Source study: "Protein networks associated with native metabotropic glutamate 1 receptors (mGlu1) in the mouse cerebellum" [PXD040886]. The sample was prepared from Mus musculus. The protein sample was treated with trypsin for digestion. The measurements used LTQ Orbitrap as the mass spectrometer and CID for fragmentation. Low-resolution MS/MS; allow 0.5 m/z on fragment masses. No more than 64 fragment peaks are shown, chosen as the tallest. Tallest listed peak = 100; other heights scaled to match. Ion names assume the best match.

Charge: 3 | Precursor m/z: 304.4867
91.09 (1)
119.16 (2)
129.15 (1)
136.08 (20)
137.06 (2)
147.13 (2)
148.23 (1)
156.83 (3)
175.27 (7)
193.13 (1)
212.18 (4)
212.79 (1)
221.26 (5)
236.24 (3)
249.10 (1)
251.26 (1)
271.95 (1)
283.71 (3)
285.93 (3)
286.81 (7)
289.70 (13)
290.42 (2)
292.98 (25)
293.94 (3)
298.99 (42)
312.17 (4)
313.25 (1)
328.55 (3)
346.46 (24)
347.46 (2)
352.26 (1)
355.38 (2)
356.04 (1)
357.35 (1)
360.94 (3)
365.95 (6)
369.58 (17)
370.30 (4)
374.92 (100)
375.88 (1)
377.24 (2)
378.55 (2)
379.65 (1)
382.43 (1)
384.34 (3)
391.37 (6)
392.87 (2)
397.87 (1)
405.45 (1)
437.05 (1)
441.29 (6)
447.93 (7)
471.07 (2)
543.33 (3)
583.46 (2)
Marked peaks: y1 +R (175.27), y2 +H (312.17), y3 +E (441.29), y4(2+) +H (289.70), y5(2+) +L (346.46), y6(2+) +G (374.92), b4(2+) (236.24), b6(2+) +EH (369.58), immonium Y (136.08)
Rank 1: YGLHEHR
Probability: 99%
Modifications: none; Theoretical neutral mass: 910.4409 Da; Intensity explained: 53%; Cleavages seen: 6 of 6; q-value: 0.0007; Source protein: RELT-like protein 2 (Rell2, Q8BRJ3); Residues: 178-184; Neutral mass: 910.438 Da; Order not shown by the fragments: none